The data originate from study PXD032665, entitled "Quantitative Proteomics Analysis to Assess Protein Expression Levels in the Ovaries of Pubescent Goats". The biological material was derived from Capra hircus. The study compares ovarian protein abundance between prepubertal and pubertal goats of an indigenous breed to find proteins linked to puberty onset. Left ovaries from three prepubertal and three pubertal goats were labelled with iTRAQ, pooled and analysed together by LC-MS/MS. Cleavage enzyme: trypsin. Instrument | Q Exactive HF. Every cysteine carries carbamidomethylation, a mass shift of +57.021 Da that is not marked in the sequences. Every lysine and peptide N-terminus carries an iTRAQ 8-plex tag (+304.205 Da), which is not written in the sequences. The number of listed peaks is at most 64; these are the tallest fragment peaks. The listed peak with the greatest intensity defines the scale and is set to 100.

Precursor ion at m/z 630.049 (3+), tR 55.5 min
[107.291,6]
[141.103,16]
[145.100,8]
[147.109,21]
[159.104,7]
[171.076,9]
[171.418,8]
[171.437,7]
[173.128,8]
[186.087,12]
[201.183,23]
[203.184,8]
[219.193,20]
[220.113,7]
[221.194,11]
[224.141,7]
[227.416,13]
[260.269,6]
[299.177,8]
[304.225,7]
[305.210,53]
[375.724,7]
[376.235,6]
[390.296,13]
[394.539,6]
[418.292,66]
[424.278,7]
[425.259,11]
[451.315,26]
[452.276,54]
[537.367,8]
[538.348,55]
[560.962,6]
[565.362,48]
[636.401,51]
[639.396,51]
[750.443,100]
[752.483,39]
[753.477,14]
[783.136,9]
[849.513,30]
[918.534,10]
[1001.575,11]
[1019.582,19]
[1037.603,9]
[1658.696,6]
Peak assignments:
mz,ion
451.315,y1+
538.348,y2+
639.396,y3+
752.483,y4+
452.276,b1+
565.362,b2+
636.401,b3+
750.443,b4+
849.513,b5+
1037.603,b7+
918.534,b6-H2O+
1019.582,b7-H2O+
424.278,a1+
537.367,a2+
186.087,internal-AN
305.210,tag ion
Possible sequences:
- FLANVSTVLTSK: 99%
Modified residues: only the fixed ones | Chemical formula: C72[13C]14H146N20[15N]2O24 | Calculated mass: 1887.1291 Da | Cleavages seen: 10 of 11 | Residues whose order the peaks leave open: S6-T7